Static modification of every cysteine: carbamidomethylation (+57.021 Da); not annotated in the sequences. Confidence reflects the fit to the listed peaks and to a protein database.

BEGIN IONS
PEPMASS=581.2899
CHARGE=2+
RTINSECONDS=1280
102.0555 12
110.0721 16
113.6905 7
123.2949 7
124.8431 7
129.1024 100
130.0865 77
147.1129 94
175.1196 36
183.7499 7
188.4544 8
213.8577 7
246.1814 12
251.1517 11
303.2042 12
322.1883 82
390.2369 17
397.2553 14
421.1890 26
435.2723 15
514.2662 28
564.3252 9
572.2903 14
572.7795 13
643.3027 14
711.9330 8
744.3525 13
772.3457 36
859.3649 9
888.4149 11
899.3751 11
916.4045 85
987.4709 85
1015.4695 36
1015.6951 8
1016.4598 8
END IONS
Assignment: REVEEESGVK
Match probability: 99%
Mods: none; Chemical formula: C47H80N14O20; Calculated monoisotopic mass: 1160.5673 Da; Precursor mass error: -1.8 ppm; From protein: NAD-capped RNA hydrolase NUDT12 (NUDT12, Q9BQG2); Observed mass: 1160.565 Da
Labelled peaks: 102.0555 E immonium | 129.1024 y1-H2O | 130.0865 y1-NH3 | 147.1129 y1 | 246.1814 y2 | 303.2042 y3 | 390.2369 y4 | 421.1890 b7-H2O++ | 514.2662 b4 | 572.2903 prec-H2O++ | 572.7795 prec-NH3++ | 643.3027 b5 | 744.3525 a6 | 772.3457 b6 | 859.3649 b7 | 899.3751 b8-NH3 | 916.4045 b8 | 987.4709 y9-H2O | 1015.4695 b9

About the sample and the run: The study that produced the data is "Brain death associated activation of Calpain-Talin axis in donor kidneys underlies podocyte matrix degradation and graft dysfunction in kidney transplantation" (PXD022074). The biological material was derived from Homo sapiens. Conditions of this sample: run type: fraction series; material: kidney cortex biopsy, pooled; fraction: gel slice 13. Proteins were digested with trypsin. The mass spectrometer used for acquisition was Q Exactive HF.